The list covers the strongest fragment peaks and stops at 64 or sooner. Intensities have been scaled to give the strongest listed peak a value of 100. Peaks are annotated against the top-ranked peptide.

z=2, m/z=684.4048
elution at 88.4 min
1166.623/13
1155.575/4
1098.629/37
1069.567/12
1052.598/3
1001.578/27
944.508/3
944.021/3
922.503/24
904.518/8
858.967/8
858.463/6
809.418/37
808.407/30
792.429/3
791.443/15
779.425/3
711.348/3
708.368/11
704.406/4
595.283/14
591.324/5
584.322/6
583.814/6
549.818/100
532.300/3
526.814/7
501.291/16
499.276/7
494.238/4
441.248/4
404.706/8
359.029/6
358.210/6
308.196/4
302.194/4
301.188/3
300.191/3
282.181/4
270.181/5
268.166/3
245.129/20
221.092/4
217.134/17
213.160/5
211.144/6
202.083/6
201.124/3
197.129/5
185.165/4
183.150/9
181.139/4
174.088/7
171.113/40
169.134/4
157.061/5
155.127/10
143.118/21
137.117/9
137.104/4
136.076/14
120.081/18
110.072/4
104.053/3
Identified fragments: 120.081 = immonium F, 137.117 = y(1)-H2O, 143.118 = a(2), 155.127 = y(1), 169.134 = VP-CO internal, 171.113 = b(2), 183.150 = PI-CO internal, 197.129 = VP internal, 201.124 = IS internal, 211.144 = PI internal, 270.181 = b(3), 302.194 = y(2), 308.196 = PPI internal, 501.291 = y(9)^2+, 549.818 = y(10)^2+, 591.324 = y(5), 704.406 = y(6), 791.443 = y(7), 904.518 = y(8), 1001.578 = y(9), 1098.629 = y(10)
Interpretation: AVVPPISLSTTFK(+8)
Assignment confidence: 99%
Next best: none in contention
Calculated monoisotopic mass: 1366.7952 Da; Bond coverage: 9 of 12; Observed mass: 1366.795 Da

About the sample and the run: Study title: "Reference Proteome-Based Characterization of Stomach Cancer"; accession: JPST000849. Taxon: Homo sapiens. Recorded for this sample: strain: SNU-1; material: cells; health: stomach cancer; fraction: fraction 7. Proteins were digested with trypsin. Spectra were recorded on Q Exactive using HCD fragmentation.